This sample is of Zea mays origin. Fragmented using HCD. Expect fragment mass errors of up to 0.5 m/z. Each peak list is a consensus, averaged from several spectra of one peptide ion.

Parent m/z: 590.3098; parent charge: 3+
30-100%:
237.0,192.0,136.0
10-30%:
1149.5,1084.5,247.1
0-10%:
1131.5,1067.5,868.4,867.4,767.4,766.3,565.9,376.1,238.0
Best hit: YTEVKPALTNM(+15.99)VSATK (60%)
Annotation:
ion	m/z
immonium Y	136.0
a2	237.0
b2-H2O or b4^2	247.1
b3-H2O	376.1
y11-H2O^2	565.9
y7	766.3
y7 13C	767.4
y8	867.4
y8 13C	868.4
y11-NH3	1131.5